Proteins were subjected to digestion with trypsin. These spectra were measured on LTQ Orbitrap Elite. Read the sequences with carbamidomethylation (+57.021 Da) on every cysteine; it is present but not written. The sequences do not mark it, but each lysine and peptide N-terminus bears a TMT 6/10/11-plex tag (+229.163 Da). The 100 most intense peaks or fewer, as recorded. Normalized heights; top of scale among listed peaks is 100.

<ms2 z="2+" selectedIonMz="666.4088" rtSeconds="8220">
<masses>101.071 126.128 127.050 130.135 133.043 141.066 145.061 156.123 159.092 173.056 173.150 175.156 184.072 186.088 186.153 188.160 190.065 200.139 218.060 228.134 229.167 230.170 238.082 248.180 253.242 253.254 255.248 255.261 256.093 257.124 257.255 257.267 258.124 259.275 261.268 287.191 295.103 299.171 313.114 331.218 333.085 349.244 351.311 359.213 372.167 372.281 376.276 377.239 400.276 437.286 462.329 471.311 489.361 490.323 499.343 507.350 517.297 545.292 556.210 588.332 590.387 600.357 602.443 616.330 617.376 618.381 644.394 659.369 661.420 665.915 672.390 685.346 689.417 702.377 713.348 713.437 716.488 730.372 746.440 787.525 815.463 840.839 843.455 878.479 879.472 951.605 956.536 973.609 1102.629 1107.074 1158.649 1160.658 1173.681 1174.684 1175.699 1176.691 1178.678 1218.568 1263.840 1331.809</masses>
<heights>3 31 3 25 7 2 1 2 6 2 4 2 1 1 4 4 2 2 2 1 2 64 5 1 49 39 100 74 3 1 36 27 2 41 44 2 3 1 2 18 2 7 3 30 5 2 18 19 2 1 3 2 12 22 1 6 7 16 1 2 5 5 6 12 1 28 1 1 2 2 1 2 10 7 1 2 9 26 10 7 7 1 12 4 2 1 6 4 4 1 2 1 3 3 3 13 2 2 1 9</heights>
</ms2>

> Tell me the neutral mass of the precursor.
The calculation (m/z − 1.00728) × 2 returns 1330.803 Da.

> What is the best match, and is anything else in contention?
EWANLLK (0.99)

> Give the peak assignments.
  376.28 y(1) +K
  489.36 y(2) +L
  602.44 y(3) +L
  716.49 y(4) +N
  787.53 y(5) +A
  973.61 y(6) +W
  359.21 b(1) +E
  545.29 b(2) +W
  616.33 b(3) +A
  730.37 b(4) +N
  843.46 b(5) +L
  956.54 b(6) +L
  713.35 b(4)-NH3
  331.22 a(1)
  517.30 a(2)
  588.33 a(3)
  702.38 a(4)
  815.46 a(5)
  1331.81 parent
  299.17 int(ANL)
  372.17 int(WAN)
  159.09 immonium W
  230.17 whole tag
  126.13 tag reporter
  130.14 tag reporter

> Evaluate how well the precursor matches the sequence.
Computed m/z 666.4080, giving +1.2 ppm error.

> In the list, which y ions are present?
y1, y2, y3, y4, y5 and y6.